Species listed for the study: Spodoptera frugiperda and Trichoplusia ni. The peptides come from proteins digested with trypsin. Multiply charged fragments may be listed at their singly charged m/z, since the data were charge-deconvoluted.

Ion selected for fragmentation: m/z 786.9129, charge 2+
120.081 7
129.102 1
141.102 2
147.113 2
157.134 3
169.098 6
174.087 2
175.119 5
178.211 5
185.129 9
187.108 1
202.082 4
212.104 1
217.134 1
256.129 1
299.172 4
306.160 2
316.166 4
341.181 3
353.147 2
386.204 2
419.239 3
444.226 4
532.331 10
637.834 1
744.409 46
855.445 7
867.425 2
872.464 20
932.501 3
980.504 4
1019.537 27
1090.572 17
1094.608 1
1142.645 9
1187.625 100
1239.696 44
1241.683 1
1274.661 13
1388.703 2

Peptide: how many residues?
It contains 14 residues.

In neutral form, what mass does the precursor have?
It is 1571.811 Da, since (m/z − 1.00728) × 2 gives that value.

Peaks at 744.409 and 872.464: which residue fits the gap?
A residue mass of 128.059, that of glutamine (Q), matches the observed gap of 128.055.

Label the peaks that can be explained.
y1 = 175.119 | y2 = 306.160 | y4 = 532.331 | y6 = 744.409 | y7 = 872.464 | y8 = 1019.537 | y9 = 1090.572 | y10 = 1187.625 | y11 = 1274.661 | y11^2+ = 637.834 | y12 = 1388.703 | b2 = 185.129 | b3 = 299.172 | b4 = 386.204 | y7-17 = 855.445 | a2 = 157.134 | PA-28 internal = 141.102 | PA internal = 169.098 | NS-28 internal = 174.087 | NS internal = 202.082 | SPA internal = 256.129 | PAF internal = 316.166 | PAFQ internal = 444.226 | immonium F = 120.081

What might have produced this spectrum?
LANSPAFQPDIIMR (confidence 0.99)

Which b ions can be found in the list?
b2, b3 and b4.

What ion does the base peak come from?
m/z 1187.625 is y10: the last 10 residues (PAFQPDIIMR), charge 1+.